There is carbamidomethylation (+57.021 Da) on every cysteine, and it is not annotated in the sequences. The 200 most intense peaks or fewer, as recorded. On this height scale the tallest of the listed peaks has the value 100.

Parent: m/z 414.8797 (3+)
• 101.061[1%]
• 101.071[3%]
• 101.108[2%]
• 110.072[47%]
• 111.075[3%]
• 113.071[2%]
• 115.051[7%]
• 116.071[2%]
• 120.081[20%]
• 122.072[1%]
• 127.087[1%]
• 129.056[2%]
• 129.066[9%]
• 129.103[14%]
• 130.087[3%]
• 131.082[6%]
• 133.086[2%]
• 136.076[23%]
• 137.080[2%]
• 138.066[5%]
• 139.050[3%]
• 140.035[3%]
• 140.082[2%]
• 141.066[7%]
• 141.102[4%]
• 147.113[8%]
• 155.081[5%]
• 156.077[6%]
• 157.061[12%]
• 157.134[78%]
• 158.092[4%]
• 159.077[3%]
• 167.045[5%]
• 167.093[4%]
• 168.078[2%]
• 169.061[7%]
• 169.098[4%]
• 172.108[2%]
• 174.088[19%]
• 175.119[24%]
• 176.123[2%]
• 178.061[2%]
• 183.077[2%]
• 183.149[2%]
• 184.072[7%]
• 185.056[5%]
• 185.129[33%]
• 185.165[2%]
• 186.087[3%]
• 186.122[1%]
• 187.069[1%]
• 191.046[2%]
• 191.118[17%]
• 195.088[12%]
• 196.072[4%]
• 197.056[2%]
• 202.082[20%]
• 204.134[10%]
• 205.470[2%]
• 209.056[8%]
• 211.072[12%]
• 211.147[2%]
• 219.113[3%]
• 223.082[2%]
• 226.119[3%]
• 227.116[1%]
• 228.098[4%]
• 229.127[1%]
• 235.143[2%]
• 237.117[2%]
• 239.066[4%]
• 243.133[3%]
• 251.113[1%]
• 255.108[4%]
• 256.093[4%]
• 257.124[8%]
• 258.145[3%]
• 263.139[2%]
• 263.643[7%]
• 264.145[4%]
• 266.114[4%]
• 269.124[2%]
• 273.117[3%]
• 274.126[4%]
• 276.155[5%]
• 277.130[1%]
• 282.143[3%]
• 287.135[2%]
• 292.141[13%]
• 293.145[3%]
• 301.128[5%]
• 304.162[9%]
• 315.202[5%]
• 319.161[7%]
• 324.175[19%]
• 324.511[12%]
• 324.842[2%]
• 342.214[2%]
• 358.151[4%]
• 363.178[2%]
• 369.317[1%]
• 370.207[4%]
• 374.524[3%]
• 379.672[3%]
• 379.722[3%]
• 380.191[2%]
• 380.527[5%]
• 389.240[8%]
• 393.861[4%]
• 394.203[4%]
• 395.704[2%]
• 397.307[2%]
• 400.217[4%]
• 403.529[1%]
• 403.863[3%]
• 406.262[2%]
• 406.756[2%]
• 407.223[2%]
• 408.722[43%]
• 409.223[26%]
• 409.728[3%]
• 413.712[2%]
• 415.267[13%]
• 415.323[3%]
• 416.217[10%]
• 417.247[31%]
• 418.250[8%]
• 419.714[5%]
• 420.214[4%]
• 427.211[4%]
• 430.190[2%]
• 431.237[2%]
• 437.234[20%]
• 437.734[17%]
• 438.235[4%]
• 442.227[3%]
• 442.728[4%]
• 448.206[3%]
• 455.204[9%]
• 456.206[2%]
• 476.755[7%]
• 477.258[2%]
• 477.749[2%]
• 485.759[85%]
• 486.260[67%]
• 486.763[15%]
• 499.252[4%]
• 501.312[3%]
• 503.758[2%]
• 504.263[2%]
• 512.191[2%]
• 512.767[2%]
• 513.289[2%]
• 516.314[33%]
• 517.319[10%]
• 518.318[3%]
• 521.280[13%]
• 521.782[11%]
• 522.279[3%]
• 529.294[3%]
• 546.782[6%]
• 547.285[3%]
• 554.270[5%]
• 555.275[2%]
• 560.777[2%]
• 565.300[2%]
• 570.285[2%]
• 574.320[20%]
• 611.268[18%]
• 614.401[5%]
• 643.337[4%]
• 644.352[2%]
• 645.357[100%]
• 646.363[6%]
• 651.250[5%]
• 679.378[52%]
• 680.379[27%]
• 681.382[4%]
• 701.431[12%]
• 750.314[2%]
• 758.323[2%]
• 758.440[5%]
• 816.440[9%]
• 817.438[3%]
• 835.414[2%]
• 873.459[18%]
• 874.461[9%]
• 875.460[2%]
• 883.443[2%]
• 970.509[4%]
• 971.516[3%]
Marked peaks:
ion	m/z
y1 +R	175.119
y2 +E	304.162
y3 +I	417.247
y4 +V	516.314
y5 +Y	679.378
y6 +H	816.440
y6++	408.722
y7 +G	873.459
y7++	437.234
y8 +P	970.509
y8++	485.759
y8+++	324.175
y9++ +A	521.280
b2 +NS	202.082
b3 +A	273.117
y1-NH3	158.092
y2-NH3	287.135
y3-NH3	400.217
y8-H2O++	476.755
y9-NH3++	512.767
b2-H2O	184.072
b2-NH3	185.056
b3-H2O	255.108
b3-NH3	256.093
a2	174.088
int(PG-CO)	127.087
int(SA-CO)	131.082
int(SA-H2O)	141.066
int(AP-CO)	141.102
int(PG)	155.081
int(SA)	159.077
int(GH-CO)	167.093
int(AP)	169.098
int(GH)	195.088
int(APG)	226.119
int(YV-CO)	235.143
int(IE)	243.133
int(YV)	263.139
int(PGH)	292.141
int(HY)	301.128
int(GHY)	358.151
int(APGH)	363.178
int(PGHY)	455.204
int(PGHYV)	554.270
immonium H	110.072
immonium Y	136.076
immonium H isotope	111.075
immonium Y isotope	137.080
y1 isotope	176.123
int(PGH) isotope	293.145
y8+++ isotope	324.511
y8+++ 2nd isotope	324.842
y6++ isotope	409.223
y6++ 2nd isotope	409.728
y3 isotope	418.250
y7++ isotope	437.734
y7++ 2nd isotope	438.235
int(PGHY) isotope	456.206
y8-H2O++ isotope	477.258
y8++ isotope	486.260
y8++ 2nd isotope	486.763
y4 isotope	517.319
y4 2nd isotope	518.318
y9++ isotope	521.782
y9++ 2nd isotope	522.279
int(PGHYV) isotope	555.275
y5 isotope	680.379
y5 2nd isotope	681.382
y6 isotope	817.438
y7 isotope	874.461
y7 2nd isotope	875.460
y8 isotope	971.516
Candidate: NSAPGHYVIER
Certainty: very strong, 99%
Modifications: none | Elemental formula: C54H83N17O17 | Precursor mass error: +1.6 ppm | Cleavages seen: 9 of 10 | Measured neutral mass: 1241.617 Da | Order taken from the database: N1-S2

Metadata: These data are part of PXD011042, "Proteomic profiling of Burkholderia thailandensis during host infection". Species in the dataset: Homo sapiens and Burkholderia thailandensis. Experimental condition: extract: total lysate (input); fraction: gel band 9. The peptides result from digestion with trypsin. Mass spectrometer: Q Exactive.